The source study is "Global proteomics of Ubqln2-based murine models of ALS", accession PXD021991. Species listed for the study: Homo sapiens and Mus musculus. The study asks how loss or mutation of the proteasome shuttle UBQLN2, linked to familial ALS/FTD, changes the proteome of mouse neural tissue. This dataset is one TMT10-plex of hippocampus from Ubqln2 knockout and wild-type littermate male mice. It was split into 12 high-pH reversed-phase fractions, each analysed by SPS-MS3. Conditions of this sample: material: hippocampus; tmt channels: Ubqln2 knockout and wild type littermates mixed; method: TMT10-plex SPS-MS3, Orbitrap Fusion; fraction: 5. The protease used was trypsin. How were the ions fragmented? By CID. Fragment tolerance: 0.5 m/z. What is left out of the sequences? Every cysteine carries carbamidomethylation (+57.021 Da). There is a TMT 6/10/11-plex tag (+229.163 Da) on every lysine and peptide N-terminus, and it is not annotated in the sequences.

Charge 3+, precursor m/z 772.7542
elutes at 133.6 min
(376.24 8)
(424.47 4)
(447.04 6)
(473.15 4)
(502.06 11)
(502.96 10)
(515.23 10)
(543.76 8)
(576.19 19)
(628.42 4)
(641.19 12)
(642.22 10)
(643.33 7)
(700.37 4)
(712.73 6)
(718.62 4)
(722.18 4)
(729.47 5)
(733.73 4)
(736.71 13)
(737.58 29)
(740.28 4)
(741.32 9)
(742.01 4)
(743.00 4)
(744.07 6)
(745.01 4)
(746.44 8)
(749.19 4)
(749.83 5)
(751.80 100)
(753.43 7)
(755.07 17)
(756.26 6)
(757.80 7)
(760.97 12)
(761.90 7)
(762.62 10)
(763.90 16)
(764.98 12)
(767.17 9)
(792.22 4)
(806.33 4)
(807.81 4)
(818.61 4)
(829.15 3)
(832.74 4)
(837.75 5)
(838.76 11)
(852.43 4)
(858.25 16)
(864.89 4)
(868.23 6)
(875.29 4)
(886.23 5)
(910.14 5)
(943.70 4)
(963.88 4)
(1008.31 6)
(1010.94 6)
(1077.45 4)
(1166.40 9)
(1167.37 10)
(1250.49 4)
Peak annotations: y6 at 755.07, y9 +PWQ at 1166.40, y13^2+ at 838.76, b4 at 641.19, b6 +PH at 875.29, b7^2+ +Q at 502.06, b8^2+ +M(+15.99) at 576.19, b12^2+ at 837.75, b6-NH3 at 858.25, y6 isotope at 756.26
Possible sequences:
- VLAQPHQM(+15.99)PWQLPLEQR, 90%
Modified residues: oxidation on M8 | Explained intensity: 19% | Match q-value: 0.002 | Protein's organism: Mus musculus | Observed mass: 2315.241 Da | Order not shown by the fragments: V1-Q4, P5-H6, P9-Q11, P13-R17